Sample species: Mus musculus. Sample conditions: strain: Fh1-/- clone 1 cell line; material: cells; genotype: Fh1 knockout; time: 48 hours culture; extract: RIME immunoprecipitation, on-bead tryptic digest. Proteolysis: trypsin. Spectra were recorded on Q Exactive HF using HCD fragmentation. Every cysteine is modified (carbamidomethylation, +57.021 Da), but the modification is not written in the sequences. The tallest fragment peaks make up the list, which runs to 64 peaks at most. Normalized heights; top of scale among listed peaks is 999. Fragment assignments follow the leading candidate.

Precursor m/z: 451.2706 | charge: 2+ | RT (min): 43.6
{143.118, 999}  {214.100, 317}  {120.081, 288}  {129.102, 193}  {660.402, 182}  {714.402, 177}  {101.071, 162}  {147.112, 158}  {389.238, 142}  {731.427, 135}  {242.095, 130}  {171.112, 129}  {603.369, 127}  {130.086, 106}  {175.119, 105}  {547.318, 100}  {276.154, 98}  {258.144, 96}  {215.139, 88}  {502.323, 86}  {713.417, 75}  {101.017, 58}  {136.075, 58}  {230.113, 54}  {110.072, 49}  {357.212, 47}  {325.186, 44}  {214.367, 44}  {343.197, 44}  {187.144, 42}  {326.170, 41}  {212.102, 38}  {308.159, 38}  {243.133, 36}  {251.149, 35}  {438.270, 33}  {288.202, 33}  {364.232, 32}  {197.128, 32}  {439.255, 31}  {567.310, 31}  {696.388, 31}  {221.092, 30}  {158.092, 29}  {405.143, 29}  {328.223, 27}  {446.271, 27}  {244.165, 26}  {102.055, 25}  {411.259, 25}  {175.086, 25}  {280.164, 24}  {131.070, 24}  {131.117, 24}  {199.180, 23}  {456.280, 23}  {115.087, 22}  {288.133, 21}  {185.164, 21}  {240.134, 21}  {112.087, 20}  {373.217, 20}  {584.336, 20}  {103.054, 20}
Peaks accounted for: {"immonium Q": 101.071, "immonium E": 102.055, "y1-H2O": 129.102, "y1-NH3": 130.086, "a2": 143.118, "y1": 147.112, "b2": 171.112, "internal TL-CO": 187.144, "internal TL-H2O": 197.128, "internal QT-H2O": 212.102, "internal TL": 215.139, "internal QT": 230.113, "internal LE": 243.133, "y2-H2O": 258.144, "y2": 276.154, "internal IQT-H2O": 325.186, "internal TLL": 328.223, "internal IQT": 343.197, "y6-H2O++": 357.212, "y3": 389.238, "internal IQTL": 456.280, "y4": 502.323, "y5": 603.369, "y6-H2O": 713.417, "y6-NH3": 714.402, "y6": 731.427}
First choice: GIQTLLEK - near certain, 99%
Chemical formula: C40H72N10O13 | Monoisotopic mass: 900.5280 Da | Precursor mass error: -1.5 ppm | Cleavages seen: 6 of 7 | Residues the ladder does not order: G1-I2